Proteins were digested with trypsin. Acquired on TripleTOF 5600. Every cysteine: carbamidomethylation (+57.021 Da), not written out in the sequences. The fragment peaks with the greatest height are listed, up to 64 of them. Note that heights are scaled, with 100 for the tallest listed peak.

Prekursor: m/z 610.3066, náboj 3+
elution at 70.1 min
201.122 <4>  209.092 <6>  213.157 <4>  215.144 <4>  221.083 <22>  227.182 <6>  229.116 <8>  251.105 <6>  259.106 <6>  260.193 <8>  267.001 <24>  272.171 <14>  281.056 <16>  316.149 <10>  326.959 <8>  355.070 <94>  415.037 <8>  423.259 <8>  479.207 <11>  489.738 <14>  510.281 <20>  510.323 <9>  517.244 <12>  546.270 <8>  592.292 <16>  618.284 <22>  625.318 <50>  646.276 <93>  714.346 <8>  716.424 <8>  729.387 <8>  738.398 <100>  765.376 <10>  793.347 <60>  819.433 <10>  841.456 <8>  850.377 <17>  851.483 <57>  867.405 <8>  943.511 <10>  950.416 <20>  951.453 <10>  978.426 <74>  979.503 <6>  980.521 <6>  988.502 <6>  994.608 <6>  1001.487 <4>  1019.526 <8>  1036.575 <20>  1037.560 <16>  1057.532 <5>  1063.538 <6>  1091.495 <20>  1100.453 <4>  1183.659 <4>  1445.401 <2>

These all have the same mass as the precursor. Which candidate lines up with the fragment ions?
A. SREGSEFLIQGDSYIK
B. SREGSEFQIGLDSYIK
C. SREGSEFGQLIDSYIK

C fits best. Matching b and y ions: 9 for A, 11 for B and 14 for C.

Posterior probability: 99%
Peak annotations: 201.122 (internal ID-CO) | 229.116 (internal ID) | 260.193 (y2) | 316.149 (internal IDS) | 423.259 (y3) | 510.281 (y9-NH3++) | 517.244 (b5) | 546.270 (b10++) | 618.284 (a6) | 625.318 (y5) | 646.276 (b6) | 738.398 (y6) | 793.347 (b7) | 850.377 (b8) | 851.483 (y7) | 978.426 (b9) | 1019.526 (y9-NH3) | 1036.575 (y9) | 1091.495 (b10) | 1183.659 (y10)